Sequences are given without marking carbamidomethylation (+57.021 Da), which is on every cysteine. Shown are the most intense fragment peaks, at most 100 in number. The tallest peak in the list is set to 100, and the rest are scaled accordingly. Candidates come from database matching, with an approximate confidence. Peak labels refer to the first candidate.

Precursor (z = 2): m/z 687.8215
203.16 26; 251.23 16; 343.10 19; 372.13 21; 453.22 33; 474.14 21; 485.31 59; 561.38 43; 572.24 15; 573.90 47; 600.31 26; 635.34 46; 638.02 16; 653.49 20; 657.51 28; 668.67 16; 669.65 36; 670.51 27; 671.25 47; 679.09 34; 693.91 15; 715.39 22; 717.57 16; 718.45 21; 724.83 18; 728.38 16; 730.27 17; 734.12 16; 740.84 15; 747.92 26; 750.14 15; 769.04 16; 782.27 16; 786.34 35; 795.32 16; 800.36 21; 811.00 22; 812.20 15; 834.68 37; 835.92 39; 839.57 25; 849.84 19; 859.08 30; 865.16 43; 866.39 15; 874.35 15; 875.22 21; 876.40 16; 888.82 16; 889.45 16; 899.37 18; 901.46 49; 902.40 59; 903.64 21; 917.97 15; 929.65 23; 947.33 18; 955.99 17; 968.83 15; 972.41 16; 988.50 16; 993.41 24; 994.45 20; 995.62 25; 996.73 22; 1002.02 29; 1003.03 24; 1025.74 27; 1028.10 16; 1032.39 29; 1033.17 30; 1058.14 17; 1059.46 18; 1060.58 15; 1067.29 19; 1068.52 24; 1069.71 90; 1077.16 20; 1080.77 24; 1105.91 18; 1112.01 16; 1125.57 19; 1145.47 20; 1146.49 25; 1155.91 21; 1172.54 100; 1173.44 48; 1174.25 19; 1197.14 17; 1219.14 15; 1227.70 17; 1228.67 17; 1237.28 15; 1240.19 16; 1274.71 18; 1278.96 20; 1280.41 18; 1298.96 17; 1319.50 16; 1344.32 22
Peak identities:
- 203.16: y(2) +PS
- 453.22: y(4) +HL
- 600.31: y(5) +F
- 786.34: y(7) +VS
- 901.46: y(8) +D
- 1032.39: y(9) +M
- 1146.49: y(10) +N
- 573.90: y(10)²⁺
- 343.10: b(3) +DLN
- 474.14: b(4) +M
- 1059.46: b(9)
- 1172.54: b(10) +L
- 635.34: b(11)²⁺ +P
- 572.24: b(5)-NH3
- 671.25: b(6)-NH3
- 679.09: parent-H2O²⁺
- 1060.58: b(9) 13C
- 1173.44: b(10) 13C
Possible sequences:
- DLNMDVSFHLPS | 99%
PTMs: none
Elemental formula: C60H91N15O20S
Precursor mass error: -0.1 ppm
Share of listed intensity explained: 26%
Bonds covered: 9 of 11
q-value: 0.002
Source protein: Complement C3 (C3, P01027)
Protein's organism: Mus musculus
Order not shown by the fragments: D1-L2, V6-S7

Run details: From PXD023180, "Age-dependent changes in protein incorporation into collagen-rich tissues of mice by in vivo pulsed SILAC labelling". Species: Mus musculus. Protease: trypsin. The fragmentation method was CID. The fragment scans are low resolution (about ±0.5 m/z).